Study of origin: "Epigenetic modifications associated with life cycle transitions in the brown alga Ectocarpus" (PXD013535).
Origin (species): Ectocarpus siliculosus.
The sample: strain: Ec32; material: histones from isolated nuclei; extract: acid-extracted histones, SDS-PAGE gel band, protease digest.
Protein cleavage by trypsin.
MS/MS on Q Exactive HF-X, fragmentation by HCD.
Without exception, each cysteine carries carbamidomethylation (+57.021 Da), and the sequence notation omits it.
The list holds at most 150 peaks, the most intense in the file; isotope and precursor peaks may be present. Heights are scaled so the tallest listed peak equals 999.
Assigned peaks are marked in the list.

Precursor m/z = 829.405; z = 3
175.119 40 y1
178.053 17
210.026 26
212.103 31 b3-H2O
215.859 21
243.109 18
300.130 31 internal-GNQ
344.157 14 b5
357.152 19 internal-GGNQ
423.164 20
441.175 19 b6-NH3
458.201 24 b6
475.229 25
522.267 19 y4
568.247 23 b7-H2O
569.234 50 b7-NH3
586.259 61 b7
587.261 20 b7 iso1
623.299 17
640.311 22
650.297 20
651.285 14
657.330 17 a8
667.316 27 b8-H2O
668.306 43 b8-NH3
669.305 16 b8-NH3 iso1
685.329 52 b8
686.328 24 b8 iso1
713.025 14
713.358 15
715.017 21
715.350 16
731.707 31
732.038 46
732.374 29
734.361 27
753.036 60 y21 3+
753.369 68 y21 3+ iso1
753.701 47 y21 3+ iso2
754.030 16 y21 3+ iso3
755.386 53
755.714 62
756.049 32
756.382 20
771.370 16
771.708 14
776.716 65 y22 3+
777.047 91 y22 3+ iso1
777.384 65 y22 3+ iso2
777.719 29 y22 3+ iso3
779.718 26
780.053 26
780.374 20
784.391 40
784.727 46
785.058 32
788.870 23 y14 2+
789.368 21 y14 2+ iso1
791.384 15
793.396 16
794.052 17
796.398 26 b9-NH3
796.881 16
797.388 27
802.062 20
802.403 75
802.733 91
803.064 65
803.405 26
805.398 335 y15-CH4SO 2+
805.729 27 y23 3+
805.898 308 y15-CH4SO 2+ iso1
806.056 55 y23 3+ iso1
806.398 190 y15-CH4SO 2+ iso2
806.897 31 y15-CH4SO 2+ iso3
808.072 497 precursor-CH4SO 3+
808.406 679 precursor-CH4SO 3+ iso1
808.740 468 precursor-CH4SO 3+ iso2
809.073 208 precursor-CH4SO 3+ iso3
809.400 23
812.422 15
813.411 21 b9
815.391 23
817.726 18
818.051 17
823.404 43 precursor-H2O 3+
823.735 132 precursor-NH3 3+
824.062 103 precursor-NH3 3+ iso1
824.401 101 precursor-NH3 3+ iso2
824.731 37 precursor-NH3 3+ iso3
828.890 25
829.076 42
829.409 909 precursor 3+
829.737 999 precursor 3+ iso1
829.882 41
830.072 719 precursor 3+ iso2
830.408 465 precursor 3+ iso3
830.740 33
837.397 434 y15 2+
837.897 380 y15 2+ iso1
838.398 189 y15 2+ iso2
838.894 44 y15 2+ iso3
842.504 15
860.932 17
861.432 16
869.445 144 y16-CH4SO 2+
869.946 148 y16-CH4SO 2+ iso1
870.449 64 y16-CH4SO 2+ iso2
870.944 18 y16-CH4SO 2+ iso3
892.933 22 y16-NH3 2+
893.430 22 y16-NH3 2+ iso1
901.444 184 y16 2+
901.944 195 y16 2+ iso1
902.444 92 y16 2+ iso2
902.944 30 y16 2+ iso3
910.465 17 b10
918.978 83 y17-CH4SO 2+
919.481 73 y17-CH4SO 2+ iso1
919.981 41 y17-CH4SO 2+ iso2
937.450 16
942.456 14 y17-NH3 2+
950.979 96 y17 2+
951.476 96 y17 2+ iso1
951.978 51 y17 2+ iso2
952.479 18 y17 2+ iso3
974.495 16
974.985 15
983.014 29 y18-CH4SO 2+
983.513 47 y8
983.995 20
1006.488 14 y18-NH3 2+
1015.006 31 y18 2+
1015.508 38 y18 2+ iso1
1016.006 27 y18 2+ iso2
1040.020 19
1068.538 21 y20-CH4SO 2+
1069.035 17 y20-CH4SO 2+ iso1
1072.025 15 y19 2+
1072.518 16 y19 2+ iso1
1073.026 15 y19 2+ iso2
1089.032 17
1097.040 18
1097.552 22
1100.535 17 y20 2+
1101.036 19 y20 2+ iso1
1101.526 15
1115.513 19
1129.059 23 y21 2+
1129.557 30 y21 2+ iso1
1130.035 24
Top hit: ASAGGNQVKPGFQM[Oxidation]GGGFRTPSYR
Est. probability: 0.90
PTMs: oxidation on M14; Theoretical neutral mass: 2485.1921 Da; Backbone bonds with an ion: 13 of 23; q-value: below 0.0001; Species: Ectocarpus siliculosus; Observed mass: 2485.193 Da; Residues the ladder does not order: G11-G16, G17-T20, P21-Y23